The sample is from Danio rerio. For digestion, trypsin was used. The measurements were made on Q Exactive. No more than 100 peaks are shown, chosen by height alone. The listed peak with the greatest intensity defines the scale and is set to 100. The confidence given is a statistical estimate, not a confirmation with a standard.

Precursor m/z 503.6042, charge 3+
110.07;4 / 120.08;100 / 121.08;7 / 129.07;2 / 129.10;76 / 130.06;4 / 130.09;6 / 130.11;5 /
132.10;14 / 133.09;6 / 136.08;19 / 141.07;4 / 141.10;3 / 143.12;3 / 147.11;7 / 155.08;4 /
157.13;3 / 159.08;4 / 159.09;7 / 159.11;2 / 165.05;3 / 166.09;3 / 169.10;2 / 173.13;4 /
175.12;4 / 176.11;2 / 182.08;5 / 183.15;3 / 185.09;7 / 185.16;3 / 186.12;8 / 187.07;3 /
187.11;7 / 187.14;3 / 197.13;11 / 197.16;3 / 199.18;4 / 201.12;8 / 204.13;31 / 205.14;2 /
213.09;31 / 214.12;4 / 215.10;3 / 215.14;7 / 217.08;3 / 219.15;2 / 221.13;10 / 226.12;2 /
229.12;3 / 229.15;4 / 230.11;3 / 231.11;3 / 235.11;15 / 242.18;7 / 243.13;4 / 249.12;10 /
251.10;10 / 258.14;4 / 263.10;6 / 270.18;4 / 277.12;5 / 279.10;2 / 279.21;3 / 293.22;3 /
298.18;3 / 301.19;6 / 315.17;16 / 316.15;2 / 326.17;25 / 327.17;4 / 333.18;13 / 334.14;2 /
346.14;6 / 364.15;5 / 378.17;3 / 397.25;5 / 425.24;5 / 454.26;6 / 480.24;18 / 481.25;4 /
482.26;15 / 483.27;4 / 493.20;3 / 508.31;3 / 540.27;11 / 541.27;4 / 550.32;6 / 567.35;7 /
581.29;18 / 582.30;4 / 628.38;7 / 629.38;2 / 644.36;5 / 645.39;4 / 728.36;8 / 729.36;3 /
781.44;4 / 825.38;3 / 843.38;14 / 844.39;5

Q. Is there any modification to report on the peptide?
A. No modification to report.

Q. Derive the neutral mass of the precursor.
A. Neutral mass: 1507.791 Da; formula: (m/z − 1.00728) × 3.

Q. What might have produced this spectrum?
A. LKPDLVDFTFEGK
Confidence in the match: 99%

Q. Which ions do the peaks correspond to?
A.
* 120.08 = imm. F
* 121.08 = imm. F iso1
* 129.10 = y1-H2O
* 130.09 = y1-NH3
* 130.11 = y1-H2O iso1
* 147.11 = y1
* 186.12 = y2-H2O
* 187.11 = y2-NH3
* 204.13 = y2
* 205.14 = y2 iso1
* 242.18 = b2
* 315.17 = y3-H2O
* 316.15 = y3-NH3
* 326.17 = internal PDL
* 327.17 = internal PDL iso1
* 333.18 = y3
* 334.14 = internal FEG
* 346.14 = internal DFT-H2O
* 364.15 = internal DFT
* 425.24 = internal PDLV
* 454.26 = b4
* 480.24 = y4
* 481.25 = y4 iso1
* 540.27 = internal PDLVD
* 541.27 = internal PDLVD iso1
* 550.32 = b5-NH3
* 567.35 = b5
* 581.29 = y5
* 582.30 = y5 iso1
* 728.36 = y6
* 729.36 = y6 iso1
* 781.44 = b7
* 825.38 = y7-H2O
* 843.38 = y7
* 844.39 = y7 iso1

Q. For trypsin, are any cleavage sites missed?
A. No.

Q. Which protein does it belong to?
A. Aminopeptidase (npepps, A0A8M1NSE3), residues 23 to 35.

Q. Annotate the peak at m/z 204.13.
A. m/z 204.13 is assigned as y2, that is, the last 2 residues (GK), charge 1+.